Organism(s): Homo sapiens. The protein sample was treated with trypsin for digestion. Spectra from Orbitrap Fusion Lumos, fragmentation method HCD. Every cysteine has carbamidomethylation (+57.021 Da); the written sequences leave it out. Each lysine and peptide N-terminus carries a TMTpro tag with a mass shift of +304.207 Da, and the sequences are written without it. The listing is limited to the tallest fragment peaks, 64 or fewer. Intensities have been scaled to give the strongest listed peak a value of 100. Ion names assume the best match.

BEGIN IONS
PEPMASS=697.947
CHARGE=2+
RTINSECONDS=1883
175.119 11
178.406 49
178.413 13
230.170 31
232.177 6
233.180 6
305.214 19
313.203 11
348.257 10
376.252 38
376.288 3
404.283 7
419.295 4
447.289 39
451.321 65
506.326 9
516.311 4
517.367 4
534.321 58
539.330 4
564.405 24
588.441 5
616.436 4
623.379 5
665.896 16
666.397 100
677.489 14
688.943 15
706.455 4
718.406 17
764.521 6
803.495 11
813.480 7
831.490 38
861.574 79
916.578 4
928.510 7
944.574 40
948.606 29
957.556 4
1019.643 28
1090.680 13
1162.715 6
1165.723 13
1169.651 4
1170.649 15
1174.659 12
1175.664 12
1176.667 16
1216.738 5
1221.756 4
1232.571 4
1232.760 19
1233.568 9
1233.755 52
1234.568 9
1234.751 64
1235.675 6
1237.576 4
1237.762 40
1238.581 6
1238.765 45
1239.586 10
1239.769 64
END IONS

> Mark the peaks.
| m/z | ion |
|---|---|
| 305.214 | whole tag |
| 348.257 | a1 |
| 376.252 | b1 |
| 419.295 | a2 |
| 447.289 | b2 |
| 451.321 | y1 |
| 506.326 | a3 |
| 516.311 | b3-H2O |
| 534.321 | b3 |
| 564.405 | y2 |
| 677.489 | y3 |
| 688.943 | parent-H2O++ |
| 718.406 | b5 |
| 764.521 | y4 |
| 803.495 | a6 |
| 813.480 | b6-H2O |
| 831.490 | b6 |
| 861.574 | y5 |
| 916.578 | a7 |
| 944.574 | b7 |
| 948.606 | y6 |
| 1019.643 | y7 |

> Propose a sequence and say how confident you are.
AASPSLIK
Estimated confidence: confident, 99%
Other contenders: none in contention

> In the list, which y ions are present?
y1, y2, y3, y4, y5, y6 and y7.

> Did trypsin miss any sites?
Count: 0.

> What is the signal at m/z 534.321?
At m/z 534.321 the ion is b3, which denotes the first 3 residues (AAS), charge 1+.